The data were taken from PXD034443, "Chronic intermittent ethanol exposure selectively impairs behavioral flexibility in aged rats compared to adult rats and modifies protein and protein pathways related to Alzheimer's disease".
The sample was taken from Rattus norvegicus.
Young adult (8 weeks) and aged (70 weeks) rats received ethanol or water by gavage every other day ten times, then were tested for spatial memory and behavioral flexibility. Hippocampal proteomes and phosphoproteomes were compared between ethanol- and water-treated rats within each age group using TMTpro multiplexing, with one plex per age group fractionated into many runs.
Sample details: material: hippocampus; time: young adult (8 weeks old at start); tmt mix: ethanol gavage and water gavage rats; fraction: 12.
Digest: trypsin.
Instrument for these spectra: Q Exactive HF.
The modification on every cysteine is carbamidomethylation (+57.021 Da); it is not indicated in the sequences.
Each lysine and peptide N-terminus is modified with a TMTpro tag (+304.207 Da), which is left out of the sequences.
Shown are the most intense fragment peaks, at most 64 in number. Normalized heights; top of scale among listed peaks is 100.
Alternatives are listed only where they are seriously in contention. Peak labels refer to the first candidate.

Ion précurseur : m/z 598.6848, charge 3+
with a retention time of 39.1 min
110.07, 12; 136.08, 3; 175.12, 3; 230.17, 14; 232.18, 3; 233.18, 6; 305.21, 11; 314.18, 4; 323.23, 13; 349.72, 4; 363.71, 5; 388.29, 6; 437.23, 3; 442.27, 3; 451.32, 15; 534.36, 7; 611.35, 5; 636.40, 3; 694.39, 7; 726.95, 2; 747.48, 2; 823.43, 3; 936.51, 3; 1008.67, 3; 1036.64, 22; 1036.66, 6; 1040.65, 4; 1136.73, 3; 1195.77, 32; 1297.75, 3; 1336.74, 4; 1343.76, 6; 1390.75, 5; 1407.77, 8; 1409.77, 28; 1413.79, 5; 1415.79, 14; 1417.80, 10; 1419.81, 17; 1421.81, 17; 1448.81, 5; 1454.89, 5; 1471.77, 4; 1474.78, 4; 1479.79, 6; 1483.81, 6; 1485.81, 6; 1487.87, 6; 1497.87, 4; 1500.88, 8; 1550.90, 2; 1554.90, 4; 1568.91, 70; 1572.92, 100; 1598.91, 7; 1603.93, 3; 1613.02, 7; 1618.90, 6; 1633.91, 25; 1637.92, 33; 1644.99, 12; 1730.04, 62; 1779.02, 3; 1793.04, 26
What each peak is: 451.32 y1, 1415.79 y6-NH3, 305.21 cleaved tag, 694.39 y3-CH4SO, 1036.66 b4, 611.35 y2, 1008.67 a4, 823.43 y4-CH4SO, 936.51 y5-CH4SO
Candidate: GKLEM(+15.99)CK
Confidence: 0.90
PTMs: oxidation on M5
Formula: C59[13C]21H139N13[15N]6O21S2
Theoretical neutral mass: 1793.0361 Da
Intensity explained: 9%
Bond coverage: 3 of 6
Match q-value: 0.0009
From protein: Ankyrin repeat and MYND domain containing 2 (Ankmy2, A0ABK0LW01)
Measured neutral mass: 1793.033 Da
Order not fixed by the main ion series: G1-E4